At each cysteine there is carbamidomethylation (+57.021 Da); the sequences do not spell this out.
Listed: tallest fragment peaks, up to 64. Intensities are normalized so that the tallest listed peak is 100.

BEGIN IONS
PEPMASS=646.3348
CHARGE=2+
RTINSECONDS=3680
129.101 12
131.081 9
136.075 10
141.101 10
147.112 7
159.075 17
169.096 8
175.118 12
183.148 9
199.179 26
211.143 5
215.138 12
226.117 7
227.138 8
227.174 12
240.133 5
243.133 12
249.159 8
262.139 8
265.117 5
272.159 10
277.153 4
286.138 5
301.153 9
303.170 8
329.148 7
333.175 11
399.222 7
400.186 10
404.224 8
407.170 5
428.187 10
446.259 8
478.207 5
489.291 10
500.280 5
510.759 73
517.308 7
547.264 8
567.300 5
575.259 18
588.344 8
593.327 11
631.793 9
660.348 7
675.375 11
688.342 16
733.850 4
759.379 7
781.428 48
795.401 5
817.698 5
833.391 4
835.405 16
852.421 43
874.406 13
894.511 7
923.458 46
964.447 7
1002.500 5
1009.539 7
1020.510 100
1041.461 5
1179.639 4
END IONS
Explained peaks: y1-H2O at 129.101; a2 at 131.081; internal PA-CO at 141.101; y1 at 147.112; b2 at 159.075; internal PA at 169.096; internal LP-CO at 183.148; internal LP at 211.143; internal PAG at 226.117; y2 at 262.139; b3 at 272.159; y3 at 333.175; internal GW[Oxidation]F at 407.170; y4 at 446.259; internal AGW[Oxidation]F at 478.207; y9^2 at 510.759; y10^2 at 567.300; internal PAGW[Oxidation]F at 575.259; y5 at 593.327; internal PAGW[Oxidation]FI at 688.342; y6 at 795.401; y7 at 852.421; y8 at 923.458; y9-H2O at 1002.500; y9 at 1020.510
Leading candidate: SALPAGW[Oxidation]FIADK, probability 90%
Modifications: oxidation on W7 | Calculated mass: 1290.6608 Da | Intensity explained: 55% | Bond coverage: 10 of 11

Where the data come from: Digested with trypsin. Fragment spectra were generated by HCD and measured on Orbitrap Fusion Lumos.